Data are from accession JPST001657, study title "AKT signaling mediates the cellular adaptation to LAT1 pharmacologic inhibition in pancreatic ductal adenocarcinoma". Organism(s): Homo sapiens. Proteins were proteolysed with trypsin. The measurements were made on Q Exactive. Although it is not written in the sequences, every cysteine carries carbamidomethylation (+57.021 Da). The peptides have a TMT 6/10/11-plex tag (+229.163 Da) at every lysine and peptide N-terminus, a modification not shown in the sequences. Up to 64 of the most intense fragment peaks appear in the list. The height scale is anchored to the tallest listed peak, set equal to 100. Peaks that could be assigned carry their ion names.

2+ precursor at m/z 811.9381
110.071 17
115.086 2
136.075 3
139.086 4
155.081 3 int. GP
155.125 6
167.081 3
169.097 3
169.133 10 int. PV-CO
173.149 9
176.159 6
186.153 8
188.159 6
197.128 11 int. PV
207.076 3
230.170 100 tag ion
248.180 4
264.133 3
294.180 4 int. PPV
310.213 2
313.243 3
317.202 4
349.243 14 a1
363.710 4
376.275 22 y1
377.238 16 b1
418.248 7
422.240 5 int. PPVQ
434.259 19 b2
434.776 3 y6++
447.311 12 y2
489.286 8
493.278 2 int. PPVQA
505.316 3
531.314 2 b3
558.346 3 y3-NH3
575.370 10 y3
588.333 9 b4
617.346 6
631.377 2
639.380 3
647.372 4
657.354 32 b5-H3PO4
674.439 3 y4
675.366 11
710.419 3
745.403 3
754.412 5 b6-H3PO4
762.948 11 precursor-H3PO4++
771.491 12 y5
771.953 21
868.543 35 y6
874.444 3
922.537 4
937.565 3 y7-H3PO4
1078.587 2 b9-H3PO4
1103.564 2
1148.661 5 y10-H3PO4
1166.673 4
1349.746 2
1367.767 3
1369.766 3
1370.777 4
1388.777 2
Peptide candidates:
#1 FGPGS[Phospho]PPVQAK (99%)
Mods: phosphorylation on S5 | Elemental formula: C66[13C]8H118N15[15N]2O21P | Theoretical neutral mass: 1621.8635 Da | Precursor mass error: -1.1 ppm | Explained intensity: 66% | Cleavages seen: 10 of 10 | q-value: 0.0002 | Protein: Protein naked cuticle homolog 2 (NKD2, Q969F2) | Organism: Homo sapiens